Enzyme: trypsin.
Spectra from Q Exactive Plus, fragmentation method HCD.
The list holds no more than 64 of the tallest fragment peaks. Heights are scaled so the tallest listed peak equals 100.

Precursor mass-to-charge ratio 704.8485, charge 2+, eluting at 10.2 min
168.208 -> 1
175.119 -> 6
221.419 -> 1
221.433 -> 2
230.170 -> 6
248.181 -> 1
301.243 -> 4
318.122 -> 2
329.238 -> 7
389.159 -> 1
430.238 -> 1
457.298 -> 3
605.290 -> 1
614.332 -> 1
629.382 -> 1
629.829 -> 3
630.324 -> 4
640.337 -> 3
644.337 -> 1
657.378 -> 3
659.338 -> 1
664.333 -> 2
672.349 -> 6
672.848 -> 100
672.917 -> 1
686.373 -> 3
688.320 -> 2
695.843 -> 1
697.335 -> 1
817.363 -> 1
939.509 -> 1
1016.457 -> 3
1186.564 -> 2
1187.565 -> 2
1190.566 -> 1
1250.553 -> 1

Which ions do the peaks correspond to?
y1 (175.119) | y5 (605.290) | b1 (329.238) | b2 (457.298) | b4 (657.378) | y2-NH3 (318.122) | y3-NH3 (389.159) | y6-CH4SO (688.320) | y7-CH4SO (817.363) | y9-CH4SO (1016.457) | b7-CH4SO (939.509) | a1 (301.243) | a4 (629.382) | parent-CH4SO++ (672.848) | parent-H2O++ (695.843) | intact tag (230.170)

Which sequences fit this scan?
[+229.1629]-VQAEM[+15.9949]AQAC[+57.0215]R (99%)

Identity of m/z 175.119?
The peak at m/z 175.119 comes from y1, that is, the last residue (R), charge 1+.

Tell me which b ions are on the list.
b1, b2 and b4.